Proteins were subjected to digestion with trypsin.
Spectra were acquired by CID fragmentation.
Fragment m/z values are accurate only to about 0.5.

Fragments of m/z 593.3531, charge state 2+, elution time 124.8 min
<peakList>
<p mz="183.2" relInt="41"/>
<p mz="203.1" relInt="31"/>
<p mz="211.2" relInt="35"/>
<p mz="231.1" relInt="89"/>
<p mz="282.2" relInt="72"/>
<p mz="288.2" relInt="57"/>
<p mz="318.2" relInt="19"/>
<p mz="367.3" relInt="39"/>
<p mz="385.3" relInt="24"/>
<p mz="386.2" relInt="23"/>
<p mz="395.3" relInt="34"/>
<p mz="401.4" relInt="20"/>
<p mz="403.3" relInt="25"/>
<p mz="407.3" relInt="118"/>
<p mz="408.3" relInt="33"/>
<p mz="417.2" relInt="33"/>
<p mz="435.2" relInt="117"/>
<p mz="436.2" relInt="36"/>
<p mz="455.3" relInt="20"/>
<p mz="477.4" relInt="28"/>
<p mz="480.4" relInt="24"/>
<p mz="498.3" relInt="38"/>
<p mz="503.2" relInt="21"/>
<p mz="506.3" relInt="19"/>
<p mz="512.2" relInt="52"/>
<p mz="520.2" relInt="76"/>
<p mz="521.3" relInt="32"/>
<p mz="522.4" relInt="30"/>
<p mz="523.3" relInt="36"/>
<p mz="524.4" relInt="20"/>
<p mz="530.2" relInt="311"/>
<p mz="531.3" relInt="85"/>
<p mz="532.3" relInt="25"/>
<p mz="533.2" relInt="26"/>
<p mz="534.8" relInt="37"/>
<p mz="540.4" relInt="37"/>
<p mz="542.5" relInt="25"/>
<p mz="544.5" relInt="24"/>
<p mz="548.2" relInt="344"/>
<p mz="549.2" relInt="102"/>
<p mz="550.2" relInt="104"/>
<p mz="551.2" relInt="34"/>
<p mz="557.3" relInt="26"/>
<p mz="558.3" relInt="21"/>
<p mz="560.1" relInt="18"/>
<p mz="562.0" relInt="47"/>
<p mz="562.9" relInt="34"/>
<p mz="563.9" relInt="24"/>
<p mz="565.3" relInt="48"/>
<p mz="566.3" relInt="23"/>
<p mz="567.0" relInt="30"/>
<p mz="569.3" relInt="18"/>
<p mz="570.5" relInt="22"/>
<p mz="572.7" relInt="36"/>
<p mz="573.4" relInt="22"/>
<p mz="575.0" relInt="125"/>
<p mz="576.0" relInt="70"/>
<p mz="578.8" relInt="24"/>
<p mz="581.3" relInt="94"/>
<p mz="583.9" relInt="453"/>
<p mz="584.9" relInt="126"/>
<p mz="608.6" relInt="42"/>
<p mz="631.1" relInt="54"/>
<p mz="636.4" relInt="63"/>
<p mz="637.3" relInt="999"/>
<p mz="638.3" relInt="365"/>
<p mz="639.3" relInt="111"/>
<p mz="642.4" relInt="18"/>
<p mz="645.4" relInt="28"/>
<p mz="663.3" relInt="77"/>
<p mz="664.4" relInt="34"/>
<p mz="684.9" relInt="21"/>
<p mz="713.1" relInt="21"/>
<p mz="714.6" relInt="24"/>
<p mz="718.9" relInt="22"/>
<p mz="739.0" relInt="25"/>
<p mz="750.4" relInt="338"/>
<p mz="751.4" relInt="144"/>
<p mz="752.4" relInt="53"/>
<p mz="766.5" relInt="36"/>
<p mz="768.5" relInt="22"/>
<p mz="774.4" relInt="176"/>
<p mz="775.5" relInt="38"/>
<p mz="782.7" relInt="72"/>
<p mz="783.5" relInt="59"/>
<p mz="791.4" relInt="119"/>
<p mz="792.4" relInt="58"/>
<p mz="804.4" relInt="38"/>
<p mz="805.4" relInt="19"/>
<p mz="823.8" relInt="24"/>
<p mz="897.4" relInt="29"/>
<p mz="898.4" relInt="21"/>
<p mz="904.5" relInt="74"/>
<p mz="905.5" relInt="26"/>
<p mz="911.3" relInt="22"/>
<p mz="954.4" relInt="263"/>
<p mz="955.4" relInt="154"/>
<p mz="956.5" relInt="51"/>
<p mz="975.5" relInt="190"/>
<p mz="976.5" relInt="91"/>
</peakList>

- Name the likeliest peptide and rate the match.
  PIAIQLFQQK [confident]

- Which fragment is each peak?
  183.2 → a2
211.2 → b2
282.2 → b3
367.3 → a4
395.3 → b4
403.3 → y3
506.3 → b5-NH3
523.3 → b5
550.2 → y4
551.2 → y4 iso1
583.9 → precursor-H2O 2+
636.4 → b6
663.3 → y5
664.4 → y5 iso1
774.4 → y6-NH3
775.5 → y6-NH3 iso1
791.4 → y6
792.4 → y6 iso1
904.5 → y7
905.5 → y7 iso1
911.3 → b8
975.5 → y8
976.5 → y8 iso1

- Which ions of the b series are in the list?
  b2, b3, b4, b5, b6 and b8.